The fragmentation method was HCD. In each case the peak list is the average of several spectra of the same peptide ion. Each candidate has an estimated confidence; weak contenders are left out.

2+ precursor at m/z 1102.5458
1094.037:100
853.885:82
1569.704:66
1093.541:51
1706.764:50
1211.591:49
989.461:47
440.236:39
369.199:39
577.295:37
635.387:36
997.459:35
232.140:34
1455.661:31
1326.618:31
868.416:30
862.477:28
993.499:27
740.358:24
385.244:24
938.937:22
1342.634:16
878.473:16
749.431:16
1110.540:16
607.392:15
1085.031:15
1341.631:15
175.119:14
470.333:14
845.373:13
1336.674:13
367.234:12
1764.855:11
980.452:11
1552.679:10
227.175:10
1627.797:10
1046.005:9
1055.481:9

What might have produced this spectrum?
LLTGIHNEDTIEQYHAHGR, 0.99

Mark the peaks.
{"y1": 175.119, "y2": 232.140, "y3": 369.199, "y4": 440.236, "y5": 577.295, "y6": 740.358, "y7": 868.416, "y8": 997.459, "y9": 1110.540, "y10": 1211.591, "y11": 1326.618, "y12": 1455.661, "y13": 1569.704, "y14": 1706.764, "y14 2+": 853.885, "y16 2+": 938.937, "y17 2+": 989.461, "y18 2+": 1046.005, "b2": 227.175, "b4": 385.244, "b6": 635.387, "b7": 749.431, "b8": 878.473, "b9": 993.499, "b12": 1336.674, "b14": 1627.797, "b15": 1764.855, "y13-NH3": 1552.679, "y14-NH3 2+": 845.373, "b4-H2O": 367.234, "a6": 607.392, "precursor-H2O 2+": 1093.541, "precursor-NH3 2+": 1094.037}

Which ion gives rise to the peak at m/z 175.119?
That's y1 at m/z 175.119, in other words the last residue (R), charge 1+.

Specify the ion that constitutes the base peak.
At m/z 1094.037 the ion is precursor-NH3 2+, which denotes the whole peptide after loss of ammonia.

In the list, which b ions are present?
b2, b4, b6, b7, b8, b9, b12, b14 and b15.

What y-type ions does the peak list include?
y1, y2, y3, y4, y5, y6, y7, y8, y9, y10, y11, y12, y13, y14, y16, y17 and y18.